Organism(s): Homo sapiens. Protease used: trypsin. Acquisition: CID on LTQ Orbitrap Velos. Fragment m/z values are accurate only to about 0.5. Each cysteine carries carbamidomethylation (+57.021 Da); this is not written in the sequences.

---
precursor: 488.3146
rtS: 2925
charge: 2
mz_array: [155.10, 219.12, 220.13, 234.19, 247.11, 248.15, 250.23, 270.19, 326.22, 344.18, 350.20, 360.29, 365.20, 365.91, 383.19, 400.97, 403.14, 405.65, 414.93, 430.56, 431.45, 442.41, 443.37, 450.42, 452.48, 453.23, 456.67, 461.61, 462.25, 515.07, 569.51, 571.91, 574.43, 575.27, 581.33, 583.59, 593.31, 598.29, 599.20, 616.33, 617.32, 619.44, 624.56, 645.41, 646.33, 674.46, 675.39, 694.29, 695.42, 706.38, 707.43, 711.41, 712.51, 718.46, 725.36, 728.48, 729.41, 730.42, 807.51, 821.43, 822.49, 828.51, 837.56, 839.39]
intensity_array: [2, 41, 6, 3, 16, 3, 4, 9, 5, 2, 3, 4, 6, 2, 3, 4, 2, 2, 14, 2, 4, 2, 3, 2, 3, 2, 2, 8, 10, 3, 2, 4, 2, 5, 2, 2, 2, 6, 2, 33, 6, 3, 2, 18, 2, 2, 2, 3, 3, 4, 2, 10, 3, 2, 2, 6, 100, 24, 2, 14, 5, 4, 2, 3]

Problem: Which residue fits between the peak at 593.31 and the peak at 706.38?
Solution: Spacing 113.07 -> leucine or isoleucine (L/I), residue mass 113.08.

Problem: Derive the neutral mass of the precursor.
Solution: 974.615 Da [(m/z − 1.00728) × 2].

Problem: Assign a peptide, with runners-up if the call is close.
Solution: FVIK(+8.01)PIDK(+8.01)
How sure: 99%

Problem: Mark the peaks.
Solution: 155.10 y1, 219.12 a2, 247.11 b2, 270.19 y2, 360.29 b3, 383.19 y3, 414.93 y7²⁺, 462.25 y4-H2O, 575.27 b5-H2O, 593.31 b5, 598.29 y5-H2O, 599.20 y5-H2O+i, 616.33 y5, 617.32 y5+i, 706.38 b6, 707.43 b6+i, 711.41 y6-H2O, 729.41 y6, 730.42 y6+i, 821.43 b7, 822.49 b7+i, 828.51 y7

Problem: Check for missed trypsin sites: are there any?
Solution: Missed cleavages: none.